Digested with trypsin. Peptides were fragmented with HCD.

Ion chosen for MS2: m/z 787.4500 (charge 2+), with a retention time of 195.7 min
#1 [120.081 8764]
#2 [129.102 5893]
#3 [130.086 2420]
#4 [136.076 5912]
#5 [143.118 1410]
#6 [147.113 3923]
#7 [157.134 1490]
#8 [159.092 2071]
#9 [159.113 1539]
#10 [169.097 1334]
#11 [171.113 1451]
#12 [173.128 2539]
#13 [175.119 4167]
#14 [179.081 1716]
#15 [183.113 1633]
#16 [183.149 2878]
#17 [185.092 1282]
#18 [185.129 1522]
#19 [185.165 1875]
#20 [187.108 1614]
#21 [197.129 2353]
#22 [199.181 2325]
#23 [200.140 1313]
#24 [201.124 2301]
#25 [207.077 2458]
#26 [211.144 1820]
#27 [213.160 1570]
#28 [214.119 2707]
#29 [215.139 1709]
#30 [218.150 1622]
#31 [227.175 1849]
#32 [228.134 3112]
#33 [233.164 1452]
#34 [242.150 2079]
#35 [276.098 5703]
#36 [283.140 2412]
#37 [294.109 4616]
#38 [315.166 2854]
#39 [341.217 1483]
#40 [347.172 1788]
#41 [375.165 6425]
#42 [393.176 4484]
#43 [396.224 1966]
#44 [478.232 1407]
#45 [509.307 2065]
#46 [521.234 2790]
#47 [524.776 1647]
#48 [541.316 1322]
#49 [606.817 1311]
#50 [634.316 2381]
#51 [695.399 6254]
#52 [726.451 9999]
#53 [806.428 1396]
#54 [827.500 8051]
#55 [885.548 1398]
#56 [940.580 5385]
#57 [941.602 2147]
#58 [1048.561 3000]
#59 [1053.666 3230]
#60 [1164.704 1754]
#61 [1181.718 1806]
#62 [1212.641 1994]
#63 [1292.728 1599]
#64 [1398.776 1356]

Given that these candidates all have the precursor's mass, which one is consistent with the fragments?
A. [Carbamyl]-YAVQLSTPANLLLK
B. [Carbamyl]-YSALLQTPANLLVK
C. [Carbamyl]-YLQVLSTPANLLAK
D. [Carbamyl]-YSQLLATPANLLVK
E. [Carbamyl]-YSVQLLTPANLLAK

Option: E; peptide: [Carbamyl]-YSVQLLTPANLLAK.

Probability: 0.99
Ions assigned: 147.11 -> y1 | 218.15 -> y2 | 726.45 -> y7 | 827.50 -> y8 | 940.58 -> y9 | 1053.67 -> y10 | 1181.72 -> y11 | 207.08 -> b1 | 294.11 -> b2 | 393.18 -> b3 | 521.23 -> b4 | 634.32 -> b5 | 129.10 -> y1-H2O | 130.09 -> y1-NH3 | 200.14 -> y2-H2O | 201.12 -> y2-NH3 | 1164.70 -> y11-NH3 | 276.10 -> b2-H2O | 375.17 -> b3-H2O | 179.08 -> a1 | 157.13 -> int. LA-CO | 159.11 -> int. SV-CO | 169.10 -> int. PA | 185.13 -> int. LA | 187.11 -> int. SV | 197.13 -> int. LT-H2O | 199.18 -> int. LL-CO | 215.14 -> int. LT | 227.18 -> int. LL | 228.13 -> int. VQ | 242.15 -> int. QL | 283.14 -> int. PAN | 315.17 -> int. SVQ | 341.22 -> int. VQL | 396.22 -> int. PANL | 509.31 -> int. PANLL | 136.08 -> Imm-Y